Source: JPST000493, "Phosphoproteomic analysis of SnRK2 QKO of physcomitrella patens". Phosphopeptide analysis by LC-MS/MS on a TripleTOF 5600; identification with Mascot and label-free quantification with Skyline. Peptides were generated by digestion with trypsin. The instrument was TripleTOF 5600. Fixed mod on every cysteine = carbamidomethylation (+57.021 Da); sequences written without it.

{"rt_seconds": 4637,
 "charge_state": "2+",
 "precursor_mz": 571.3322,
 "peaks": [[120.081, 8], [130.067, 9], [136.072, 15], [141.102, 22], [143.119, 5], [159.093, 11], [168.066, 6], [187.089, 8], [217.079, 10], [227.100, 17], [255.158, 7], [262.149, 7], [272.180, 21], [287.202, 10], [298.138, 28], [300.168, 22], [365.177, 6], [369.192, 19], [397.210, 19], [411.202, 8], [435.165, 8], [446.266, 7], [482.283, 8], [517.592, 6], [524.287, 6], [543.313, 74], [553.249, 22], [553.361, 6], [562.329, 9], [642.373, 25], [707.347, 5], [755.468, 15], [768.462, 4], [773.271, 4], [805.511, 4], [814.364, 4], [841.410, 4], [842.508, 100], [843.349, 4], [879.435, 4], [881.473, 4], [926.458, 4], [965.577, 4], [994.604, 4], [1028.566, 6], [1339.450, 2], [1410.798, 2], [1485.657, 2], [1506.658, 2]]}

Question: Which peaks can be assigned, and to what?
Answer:
ion	m/z
y4+	446.266
y5+	543.313
y6+	642.373
y7+	755.468
y8+	842.508
y9+	1028.566
b2+	300.168
b3-H2O+	369.192
b4-H2O+	482.283
a2+	272.180
prec-H2O++	562.329
int(PEA)	298.138
int(VPEA)	397.210
imm W	159.093

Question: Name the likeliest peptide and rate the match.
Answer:
1. LWSLVPEAVK, probability 99%

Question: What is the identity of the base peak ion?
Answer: For m/z 842.508, the assignment is y8+: the last 8 residues (SLVPEAVK), charge 1+.

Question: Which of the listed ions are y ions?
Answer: y4, y5, y6, y7, y8 and y9.